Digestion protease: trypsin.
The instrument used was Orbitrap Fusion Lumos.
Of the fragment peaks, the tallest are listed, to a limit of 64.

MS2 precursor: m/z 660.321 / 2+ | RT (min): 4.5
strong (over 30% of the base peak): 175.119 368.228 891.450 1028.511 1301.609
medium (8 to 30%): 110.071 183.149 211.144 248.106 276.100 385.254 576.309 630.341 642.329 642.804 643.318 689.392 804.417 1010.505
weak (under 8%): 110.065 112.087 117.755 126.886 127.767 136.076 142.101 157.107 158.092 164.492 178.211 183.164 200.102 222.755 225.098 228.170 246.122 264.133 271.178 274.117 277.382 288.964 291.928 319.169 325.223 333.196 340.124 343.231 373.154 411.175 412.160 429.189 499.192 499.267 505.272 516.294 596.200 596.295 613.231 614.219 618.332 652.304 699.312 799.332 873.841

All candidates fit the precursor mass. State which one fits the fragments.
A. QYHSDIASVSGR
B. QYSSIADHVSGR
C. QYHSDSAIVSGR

Option A. Ion types: b and y; matched: 10 for A, 4 for B and 8 for C.

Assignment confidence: 99%
Identified fragments: 175.119 y1 | 319.169 y3 | 505.272 y5 | 576.309 y6 | 689.392 y7 | 804.417 y8 | 891.450 y9 | 1028.511 y10 | 596.295 y11^2+ | 429.189 b3 | 157.107 y1-H2O | 158.092 y1-NH3 | 1010.505 y10-H2O | 274.117 b2-H2O | 411.175 b3-H2O | 412.160 b3-NH3 | 499.192 b4-NH3 | 613.231 b5-H2O | 614.219 b5-NH3 | 264.133 a2 | 225.098 int HS | 340.124 int HSD | 110.071 immonium H | 112.087 immonium R-NH3 | 136.076 immonium Y